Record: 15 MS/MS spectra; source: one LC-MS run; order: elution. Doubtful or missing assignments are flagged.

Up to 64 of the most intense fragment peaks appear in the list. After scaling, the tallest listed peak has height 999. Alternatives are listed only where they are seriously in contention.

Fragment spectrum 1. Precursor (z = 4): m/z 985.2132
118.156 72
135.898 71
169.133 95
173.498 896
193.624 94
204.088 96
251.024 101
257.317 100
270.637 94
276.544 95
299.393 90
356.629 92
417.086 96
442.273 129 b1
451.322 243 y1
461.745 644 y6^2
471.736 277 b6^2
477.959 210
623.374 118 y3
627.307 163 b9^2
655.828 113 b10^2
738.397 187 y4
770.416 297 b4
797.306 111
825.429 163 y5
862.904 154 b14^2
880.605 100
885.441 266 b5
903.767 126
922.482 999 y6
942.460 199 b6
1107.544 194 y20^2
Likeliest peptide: (tmtpro)-HAEQN(deam)GPVDGQGDNPGSQAAEHGADTAVPSDGDK(tmtpro) (good)

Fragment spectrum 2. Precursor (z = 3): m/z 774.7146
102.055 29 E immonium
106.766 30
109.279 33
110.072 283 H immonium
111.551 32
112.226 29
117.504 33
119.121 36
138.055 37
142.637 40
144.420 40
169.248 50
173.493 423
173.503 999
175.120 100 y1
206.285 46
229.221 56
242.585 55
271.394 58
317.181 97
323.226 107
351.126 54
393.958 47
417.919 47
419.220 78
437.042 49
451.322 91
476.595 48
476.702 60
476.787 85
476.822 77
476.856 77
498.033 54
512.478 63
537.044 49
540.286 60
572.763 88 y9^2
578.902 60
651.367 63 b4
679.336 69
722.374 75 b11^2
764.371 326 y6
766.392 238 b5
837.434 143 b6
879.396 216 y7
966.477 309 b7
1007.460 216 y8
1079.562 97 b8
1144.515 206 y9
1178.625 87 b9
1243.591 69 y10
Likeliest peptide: (tmtpro)-SSTADAELVHQN(deam)GQEFQR (firm)

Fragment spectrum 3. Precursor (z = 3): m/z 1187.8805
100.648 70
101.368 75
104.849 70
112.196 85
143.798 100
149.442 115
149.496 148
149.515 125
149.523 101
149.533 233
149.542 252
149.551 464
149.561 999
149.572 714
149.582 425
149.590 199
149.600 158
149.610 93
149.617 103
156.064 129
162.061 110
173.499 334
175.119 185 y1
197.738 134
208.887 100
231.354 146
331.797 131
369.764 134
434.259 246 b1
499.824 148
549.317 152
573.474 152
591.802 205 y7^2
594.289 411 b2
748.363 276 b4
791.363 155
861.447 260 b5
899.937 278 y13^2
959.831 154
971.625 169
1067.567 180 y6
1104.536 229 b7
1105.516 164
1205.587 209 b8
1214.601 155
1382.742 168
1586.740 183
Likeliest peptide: (tmtpro)-EC(cam)PGIQDTPESEDSTLEADDEK(tmtpro)SEDR with an M+1 precursor (good)

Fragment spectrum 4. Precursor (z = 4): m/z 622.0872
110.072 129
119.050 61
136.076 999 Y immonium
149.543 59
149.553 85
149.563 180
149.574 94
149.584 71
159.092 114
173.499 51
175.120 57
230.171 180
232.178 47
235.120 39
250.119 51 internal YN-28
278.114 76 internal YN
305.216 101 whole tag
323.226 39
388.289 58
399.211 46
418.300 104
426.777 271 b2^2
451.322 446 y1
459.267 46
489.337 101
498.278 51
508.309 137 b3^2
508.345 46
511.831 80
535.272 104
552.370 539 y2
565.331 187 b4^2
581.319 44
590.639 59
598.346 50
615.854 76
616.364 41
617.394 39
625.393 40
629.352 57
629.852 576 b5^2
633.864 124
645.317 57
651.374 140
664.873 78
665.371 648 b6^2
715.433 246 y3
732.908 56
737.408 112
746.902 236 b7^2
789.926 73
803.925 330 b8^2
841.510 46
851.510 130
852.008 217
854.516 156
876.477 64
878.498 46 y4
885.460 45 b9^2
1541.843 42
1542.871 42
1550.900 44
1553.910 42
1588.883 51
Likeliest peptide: (tmtpro)-K(tmtpro)DYNEAYNYYTK(tmtpro) with an M+1 precursor (firm)

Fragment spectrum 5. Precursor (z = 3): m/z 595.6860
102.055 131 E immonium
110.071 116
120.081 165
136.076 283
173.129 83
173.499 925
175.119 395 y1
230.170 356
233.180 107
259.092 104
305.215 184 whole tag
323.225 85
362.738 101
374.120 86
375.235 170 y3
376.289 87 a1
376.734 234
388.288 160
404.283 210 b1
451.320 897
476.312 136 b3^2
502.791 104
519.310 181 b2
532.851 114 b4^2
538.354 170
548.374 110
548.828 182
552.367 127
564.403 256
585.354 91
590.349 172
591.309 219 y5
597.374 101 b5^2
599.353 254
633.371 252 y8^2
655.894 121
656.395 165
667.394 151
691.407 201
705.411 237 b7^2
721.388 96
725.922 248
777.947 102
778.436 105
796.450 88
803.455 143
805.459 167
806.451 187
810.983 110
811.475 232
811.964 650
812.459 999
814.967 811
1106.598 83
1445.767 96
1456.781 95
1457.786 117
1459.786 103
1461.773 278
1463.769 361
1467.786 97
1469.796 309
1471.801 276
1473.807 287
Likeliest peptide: (tmtpro)-VDK(tmtpro)LESELSR with an M+1 precursor (firm)

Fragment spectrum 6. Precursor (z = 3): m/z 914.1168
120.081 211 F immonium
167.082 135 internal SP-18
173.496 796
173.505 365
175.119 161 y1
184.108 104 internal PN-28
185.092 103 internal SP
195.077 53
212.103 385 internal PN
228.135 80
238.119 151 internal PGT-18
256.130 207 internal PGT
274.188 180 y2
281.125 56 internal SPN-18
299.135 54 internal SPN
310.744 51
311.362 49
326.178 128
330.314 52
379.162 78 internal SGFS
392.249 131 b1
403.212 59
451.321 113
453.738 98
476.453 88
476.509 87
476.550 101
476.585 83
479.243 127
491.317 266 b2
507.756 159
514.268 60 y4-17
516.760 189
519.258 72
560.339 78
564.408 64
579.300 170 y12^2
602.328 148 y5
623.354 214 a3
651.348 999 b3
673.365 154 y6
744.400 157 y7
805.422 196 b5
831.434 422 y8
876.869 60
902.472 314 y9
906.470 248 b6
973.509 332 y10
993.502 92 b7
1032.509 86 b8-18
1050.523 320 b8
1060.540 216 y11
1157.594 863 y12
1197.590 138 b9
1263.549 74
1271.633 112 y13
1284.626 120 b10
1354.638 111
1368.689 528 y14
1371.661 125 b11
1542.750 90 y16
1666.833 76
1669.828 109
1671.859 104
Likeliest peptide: (tmtpro)-SVC(cam)PGTSGFSSPNPSAASAAAQEVR with an M+1 precursor (firm)

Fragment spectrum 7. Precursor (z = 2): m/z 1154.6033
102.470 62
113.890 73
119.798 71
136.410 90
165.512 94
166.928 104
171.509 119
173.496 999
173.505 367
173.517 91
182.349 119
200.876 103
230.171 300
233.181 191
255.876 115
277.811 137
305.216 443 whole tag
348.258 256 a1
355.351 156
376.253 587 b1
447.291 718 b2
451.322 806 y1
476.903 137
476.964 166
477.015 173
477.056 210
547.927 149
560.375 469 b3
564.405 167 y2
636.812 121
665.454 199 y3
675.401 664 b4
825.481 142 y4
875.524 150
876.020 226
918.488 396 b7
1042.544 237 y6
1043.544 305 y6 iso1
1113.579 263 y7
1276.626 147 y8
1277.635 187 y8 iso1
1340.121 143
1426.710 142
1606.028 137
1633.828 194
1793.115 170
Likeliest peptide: (tmtpro)-AALN(deam)GADIYAGC(cam)C(cam)TLK(tmtpro) with an M+1 precursor (good)

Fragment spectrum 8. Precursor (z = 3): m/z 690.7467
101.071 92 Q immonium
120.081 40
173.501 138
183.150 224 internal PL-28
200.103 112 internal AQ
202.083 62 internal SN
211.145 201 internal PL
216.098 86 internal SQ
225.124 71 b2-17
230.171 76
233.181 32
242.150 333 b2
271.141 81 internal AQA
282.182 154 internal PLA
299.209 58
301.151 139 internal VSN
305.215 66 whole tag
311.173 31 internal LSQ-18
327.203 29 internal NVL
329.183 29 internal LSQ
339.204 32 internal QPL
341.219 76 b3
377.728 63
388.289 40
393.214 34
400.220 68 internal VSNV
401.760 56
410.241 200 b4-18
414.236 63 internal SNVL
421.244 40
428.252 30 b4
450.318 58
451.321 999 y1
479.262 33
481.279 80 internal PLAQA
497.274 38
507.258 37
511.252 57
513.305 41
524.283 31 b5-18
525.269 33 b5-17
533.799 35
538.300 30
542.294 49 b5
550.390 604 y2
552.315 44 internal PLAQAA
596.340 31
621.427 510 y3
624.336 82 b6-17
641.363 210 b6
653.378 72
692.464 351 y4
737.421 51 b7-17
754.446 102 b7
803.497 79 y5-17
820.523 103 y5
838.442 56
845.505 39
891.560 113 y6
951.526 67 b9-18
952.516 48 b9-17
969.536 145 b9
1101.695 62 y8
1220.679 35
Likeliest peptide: LQVSNVLSQPLAQAAVK(tmtpro) (firm)

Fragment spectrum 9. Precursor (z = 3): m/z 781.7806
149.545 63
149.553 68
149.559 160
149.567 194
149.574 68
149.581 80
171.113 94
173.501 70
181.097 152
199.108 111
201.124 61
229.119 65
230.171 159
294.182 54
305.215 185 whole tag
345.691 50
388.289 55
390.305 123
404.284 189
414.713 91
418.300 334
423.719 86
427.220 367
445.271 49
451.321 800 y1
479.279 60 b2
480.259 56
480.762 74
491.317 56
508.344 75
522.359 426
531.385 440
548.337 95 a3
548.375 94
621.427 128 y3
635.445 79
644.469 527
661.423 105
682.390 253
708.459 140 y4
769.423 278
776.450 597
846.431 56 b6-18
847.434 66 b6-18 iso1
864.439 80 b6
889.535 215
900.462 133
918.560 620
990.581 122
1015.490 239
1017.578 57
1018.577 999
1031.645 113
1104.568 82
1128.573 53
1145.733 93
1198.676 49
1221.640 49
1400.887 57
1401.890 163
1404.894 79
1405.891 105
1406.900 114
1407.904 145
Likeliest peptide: (tmtpro)-SSPNSSLGSVVNSLSGLK(tmtpro) with an M+2 precursor (fair)

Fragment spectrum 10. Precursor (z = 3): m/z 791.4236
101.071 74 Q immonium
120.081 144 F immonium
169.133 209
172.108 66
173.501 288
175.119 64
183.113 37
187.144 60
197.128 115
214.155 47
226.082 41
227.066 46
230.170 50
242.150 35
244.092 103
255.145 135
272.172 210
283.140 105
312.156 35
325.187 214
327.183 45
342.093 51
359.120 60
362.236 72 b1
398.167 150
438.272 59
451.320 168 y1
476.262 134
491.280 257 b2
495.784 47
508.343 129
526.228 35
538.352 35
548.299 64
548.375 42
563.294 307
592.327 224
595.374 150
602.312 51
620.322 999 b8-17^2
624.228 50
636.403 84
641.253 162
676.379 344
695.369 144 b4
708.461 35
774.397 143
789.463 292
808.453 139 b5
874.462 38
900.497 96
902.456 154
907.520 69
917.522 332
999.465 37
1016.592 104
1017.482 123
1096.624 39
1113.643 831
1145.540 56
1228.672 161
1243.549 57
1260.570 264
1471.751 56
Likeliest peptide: (tmtpro)-GEFGLERYETGTFQK(tmtpro) with an M+2 precursor (tentative) or (tmtpro)-GEFGLERYETGTFQ(deam)K(tmtpro) with an M+1 precursor (speculative)
Deamidation and a 13C precursor both add about 1 Da.

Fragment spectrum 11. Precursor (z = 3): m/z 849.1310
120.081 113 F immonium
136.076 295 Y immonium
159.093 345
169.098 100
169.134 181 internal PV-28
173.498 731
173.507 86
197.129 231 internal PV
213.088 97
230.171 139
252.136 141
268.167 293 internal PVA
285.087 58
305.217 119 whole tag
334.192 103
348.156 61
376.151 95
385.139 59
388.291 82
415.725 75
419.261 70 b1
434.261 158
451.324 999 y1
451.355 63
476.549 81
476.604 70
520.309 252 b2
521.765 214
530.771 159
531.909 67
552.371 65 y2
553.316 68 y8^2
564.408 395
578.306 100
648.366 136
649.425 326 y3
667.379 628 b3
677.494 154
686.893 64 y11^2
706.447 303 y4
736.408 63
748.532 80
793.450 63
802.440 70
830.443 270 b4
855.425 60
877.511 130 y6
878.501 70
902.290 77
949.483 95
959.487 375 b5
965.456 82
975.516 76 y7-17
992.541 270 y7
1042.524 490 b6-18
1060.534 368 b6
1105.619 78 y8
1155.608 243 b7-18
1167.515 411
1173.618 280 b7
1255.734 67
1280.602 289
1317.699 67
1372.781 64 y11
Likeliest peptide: (tmtpro)-NTFYETLPVAIN(deam)GNGPTK(tmtpro) (tentative) or (tmtpro)-NTFYETLPVAINGN(deam)GPTK(tmtpro) (tentative)
The doubt is over which residue is modified.

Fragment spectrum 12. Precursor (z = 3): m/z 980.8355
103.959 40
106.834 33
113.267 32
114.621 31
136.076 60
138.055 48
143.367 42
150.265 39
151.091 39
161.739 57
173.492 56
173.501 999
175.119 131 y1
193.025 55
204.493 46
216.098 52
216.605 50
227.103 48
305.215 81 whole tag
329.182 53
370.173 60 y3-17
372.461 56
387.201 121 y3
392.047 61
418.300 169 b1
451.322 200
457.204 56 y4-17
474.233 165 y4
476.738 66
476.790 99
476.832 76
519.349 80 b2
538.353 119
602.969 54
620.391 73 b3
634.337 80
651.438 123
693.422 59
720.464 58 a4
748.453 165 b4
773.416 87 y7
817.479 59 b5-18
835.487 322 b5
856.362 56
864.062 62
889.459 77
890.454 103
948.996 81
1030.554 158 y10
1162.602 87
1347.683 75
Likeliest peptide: (tmtpro)-ITTQSPLNQSSMNAMGSLSVLSPDR with an M+2 precursor (fair) or (tmtpro)-ITTQSPLNQSSMN(deam)AMGSLSVLSPDR with an M+1 precursor (speculative)
Deamidation and a 13C precursor both add about 1 Da.

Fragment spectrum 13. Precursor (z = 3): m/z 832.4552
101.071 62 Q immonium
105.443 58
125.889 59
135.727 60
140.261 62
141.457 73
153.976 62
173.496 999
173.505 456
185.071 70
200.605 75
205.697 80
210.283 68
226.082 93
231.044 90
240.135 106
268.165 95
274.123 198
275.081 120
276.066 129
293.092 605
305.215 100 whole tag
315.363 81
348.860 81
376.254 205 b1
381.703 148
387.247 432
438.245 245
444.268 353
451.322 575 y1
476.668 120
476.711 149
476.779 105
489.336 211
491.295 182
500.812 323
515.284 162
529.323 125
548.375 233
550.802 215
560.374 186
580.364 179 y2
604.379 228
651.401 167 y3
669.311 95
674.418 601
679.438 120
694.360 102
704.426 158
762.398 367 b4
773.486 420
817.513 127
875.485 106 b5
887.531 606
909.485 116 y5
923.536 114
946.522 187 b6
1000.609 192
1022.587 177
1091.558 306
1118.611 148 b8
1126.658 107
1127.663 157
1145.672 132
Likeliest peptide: (tmtpro)-AQEQ(deam)LATALQNLEEAEK(tmtpro) (tentative) or (tmtpro)-AQ(deam)EQLATALQNLEEAEK(tmtpro) (tentative)
The doubt is over which residue is modified.

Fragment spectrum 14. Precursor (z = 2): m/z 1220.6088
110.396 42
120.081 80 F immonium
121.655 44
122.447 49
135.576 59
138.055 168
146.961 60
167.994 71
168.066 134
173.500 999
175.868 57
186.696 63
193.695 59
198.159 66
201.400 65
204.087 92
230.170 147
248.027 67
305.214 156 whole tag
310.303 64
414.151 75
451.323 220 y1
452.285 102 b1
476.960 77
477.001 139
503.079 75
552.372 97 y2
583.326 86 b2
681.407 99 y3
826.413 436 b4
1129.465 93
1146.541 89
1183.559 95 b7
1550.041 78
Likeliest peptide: (tmtpro)-FMQDPMEVFVDDETK(tmtpro) with an M+1 precursor (firm)

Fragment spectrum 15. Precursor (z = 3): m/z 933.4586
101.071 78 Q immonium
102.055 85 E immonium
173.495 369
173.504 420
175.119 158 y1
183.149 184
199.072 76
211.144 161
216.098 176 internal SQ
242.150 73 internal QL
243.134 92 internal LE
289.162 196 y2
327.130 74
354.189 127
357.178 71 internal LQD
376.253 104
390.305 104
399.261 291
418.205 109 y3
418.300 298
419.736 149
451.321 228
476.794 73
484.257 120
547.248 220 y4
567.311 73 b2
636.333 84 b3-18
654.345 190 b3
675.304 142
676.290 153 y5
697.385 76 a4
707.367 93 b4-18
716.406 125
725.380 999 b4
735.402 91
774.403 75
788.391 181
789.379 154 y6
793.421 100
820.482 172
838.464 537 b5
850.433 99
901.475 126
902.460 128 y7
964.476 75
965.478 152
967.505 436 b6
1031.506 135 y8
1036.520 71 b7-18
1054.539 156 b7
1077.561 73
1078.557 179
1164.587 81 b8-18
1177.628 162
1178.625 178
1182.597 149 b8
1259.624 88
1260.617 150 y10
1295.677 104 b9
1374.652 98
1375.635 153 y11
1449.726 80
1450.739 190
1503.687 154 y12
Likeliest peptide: (tmtpro)-DFSALESQLQDTQELLQ(deam)EENR (good) or (tmtpro)-DFSALESQLQ(deam)DTQELLQEENR (speculative)
The doubt is over which residue is modified.

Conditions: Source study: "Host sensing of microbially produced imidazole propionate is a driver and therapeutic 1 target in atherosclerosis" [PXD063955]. Organism: Mus musculus. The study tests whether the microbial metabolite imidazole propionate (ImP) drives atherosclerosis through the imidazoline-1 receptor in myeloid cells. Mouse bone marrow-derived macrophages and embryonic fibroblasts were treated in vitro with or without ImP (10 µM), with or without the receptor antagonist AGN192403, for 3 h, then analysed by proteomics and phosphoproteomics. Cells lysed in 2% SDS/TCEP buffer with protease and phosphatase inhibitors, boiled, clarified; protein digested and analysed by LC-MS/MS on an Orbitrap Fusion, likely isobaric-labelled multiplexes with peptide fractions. The digestion used trypsin. Acquired on Orbitrap Fusion with HCD.